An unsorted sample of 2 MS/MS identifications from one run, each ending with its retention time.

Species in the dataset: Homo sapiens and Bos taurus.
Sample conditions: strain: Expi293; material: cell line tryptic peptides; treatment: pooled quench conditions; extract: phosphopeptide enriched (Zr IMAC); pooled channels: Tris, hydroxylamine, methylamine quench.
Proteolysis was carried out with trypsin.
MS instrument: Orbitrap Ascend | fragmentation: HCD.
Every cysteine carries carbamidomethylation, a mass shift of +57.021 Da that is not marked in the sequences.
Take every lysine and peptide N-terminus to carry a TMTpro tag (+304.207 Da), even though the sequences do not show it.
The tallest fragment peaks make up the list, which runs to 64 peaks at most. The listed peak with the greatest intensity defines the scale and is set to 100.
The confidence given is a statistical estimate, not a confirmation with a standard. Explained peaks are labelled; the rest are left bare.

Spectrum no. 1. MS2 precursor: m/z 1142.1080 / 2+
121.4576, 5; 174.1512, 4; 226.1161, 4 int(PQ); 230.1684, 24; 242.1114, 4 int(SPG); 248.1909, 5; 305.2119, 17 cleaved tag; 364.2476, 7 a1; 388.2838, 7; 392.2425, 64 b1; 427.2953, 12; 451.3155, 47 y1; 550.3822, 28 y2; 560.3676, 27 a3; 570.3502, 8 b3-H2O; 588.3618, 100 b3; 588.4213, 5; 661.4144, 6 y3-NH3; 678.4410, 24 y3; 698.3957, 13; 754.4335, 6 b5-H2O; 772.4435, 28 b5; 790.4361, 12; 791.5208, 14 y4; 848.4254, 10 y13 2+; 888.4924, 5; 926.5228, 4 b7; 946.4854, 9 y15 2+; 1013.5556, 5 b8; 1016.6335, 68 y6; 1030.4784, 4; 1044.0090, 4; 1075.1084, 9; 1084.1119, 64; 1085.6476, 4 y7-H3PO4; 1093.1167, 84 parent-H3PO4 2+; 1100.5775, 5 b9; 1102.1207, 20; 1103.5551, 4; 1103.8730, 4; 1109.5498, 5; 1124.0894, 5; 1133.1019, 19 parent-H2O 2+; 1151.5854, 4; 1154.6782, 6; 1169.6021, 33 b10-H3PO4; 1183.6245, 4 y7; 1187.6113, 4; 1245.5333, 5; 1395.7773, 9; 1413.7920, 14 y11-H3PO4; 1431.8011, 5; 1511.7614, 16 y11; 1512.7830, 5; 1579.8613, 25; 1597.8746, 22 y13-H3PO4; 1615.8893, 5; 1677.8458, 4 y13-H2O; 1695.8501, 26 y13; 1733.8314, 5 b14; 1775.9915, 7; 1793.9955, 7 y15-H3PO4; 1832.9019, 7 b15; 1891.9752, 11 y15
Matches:
  SPVPSPGSSS(ph)PQLQVK | 0.99
Elution time: 72.3 minutes

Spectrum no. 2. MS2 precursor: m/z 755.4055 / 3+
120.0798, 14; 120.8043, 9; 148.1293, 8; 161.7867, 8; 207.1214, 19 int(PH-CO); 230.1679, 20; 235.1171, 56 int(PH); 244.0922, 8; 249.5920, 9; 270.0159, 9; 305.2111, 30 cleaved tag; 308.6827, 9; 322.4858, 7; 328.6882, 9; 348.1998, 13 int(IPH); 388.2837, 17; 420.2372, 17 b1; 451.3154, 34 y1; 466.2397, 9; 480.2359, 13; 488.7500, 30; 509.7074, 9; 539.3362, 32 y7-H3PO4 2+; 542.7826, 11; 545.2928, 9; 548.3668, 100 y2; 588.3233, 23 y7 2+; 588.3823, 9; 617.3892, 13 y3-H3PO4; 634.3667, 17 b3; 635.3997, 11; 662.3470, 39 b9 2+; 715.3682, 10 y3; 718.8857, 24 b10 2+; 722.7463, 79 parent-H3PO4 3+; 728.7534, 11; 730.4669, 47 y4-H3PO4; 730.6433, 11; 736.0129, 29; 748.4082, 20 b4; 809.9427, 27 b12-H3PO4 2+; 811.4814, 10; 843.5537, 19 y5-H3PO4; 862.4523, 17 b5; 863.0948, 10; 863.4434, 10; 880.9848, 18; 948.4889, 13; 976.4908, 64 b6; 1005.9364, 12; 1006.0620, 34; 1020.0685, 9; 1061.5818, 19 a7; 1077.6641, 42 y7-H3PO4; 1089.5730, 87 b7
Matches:
  DLTNNNIPHLLS(ph)PK | 0.99
Elution time: 102.3 minutes